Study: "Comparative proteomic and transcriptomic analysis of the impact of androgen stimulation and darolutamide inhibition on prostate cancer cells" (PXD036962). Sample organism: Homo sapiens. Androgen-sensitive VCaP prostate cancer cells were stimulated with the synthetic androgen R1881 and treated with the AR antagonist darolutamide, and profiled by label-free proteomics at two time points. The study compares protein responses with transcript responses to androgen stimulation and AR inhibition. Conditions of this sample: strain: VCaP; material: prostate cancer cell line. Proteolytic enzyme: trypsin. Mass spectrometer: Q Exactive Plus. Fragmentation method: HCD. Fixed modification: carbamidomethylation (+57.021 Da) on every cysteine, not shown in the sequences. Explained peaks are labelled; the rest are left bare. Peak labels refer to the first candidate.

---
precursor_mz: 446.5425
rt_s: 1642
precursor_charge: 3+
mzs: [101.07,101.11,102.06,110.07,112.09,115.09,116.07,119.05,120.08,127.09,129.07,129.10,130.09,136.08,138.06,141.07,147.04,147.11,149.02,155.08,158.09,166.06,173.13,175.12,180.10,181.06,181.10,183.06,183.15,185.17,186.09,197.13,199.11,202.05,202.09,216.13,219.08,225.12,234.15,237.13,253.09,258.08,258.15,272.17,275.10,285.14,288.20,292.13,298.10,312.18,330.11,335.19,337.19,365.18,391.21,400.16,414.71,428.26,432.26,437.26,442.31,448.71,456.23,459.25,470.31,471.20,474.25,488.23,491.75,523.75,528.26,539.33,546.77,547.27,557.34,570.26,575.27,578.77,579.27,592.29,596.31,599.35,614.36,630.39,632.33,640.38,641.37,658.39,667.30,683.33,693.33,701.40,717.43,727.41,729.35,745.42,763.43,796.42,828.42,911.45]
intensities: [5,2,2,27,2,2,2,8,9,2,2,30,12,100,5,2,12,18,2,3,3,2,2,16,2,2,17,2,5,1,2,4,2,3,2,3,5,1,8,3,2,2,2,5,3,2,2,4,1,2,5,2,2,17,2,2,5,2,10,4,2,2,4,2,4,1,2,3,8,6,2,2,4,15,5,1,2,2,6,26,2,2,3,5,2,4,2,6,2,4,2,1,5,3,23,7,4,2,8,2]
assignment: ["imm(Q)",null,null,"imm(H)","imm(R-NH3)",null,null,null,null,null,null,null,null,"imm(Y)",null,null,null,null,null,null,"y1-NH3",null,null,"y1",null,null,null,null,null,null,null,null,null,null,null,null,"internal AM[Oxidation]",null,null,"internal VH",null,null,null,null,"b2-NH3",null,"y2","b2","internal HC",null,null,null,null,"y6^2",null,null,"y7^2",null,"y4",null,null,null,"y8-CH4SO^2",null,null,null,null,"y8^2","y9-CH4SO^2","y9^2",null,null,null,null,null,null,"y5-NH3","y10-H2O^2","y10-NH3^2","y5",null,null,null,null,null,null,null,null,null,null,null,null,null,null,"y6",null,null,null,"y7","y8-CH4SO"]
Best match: YQAM[Oxidation]VHCGSIR
Confidence in the match: 0.99
Formula: C55H88N18O17S2; Theoretical neutral mass: 1336.6016 Da; Error: +3.0 ppm; Share of listed intensity explained: 49%; Bonds covered: 8 of 10; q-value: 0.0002; Protein's organism: Homo sapiens; Neutral mass: 1336.606 Da